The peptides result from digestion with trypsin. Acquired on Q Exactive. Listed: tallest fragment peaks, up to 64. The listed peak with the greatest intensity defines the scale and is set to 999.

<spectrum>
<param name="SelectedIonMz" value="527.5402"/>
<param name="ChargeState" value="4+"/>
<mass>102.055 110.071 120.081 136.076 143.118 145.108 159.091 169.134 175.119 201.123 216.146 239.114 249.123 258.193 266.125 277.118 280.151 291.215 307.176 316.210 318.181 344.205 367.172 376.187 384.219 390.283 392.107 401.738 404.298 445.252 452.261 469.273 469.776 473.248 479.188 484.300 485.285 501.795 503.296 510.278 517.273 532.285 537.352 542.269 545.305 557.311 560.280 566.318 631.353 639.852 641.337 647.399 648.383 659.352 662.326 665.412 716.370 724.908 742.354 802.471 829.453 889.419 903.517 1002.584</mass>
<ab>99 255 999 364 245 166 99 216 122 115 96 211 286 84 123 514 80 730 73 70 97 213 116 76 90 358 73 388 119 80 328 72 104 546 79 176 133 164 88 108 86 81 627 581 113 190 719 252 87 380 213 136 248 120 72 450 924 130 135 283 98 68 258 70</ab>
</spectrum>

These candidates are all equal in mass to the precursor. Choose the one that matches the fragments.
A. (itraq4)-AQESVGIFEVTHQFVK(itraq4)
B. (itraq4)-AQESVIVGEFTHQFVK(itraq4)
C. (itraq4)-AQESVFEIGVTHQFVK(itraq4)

A, sequence (itraq4)-AQESVGIFEVTHQFVK(itraq4). Matched b and y ion counts: 20 for A, 14 for B and 16 for C.

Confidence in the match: 99%
Fragment assignments: 120.081 (F immonium), 716.370 (b6), 291.215 (y1), 560.280 (b4), 537.352 (y3), 542.269 (b4-H2O), 473.248 (b3), 277.118 (int. FE), 665.412 (y4), 401.738 (y5++), 639.852 (y9++), 390.283 (y2), 452.261 (y6++), 249.123 (int. FE-CO), 802.471 (y5), 903.517 (y6), 110.071 (H immonium), 566.318 (y8++), 648.383 (y4-NH3), 641.337 (b5-H2O), 344.205 (b2), 239.114 (int. TH), 557.311 (y8-H2O++), 145.108 (intact tag), 501.795 (y7++), 647.399 (y4-H2O), 724.908 (y11++), 266.125 (int. HQ), 659.352 (b5), 367.172 (int. THQ), 201.123 (int. VT), 102.055 (E immonium), 829.453 (b7), 318.181 (int. GIF), 216.146 (b1), 631.353 (a5), 532.285 (a4), 445.252 (a3), 376.187 (int. FEV), 1002.584 (y7), 316.210 (a2)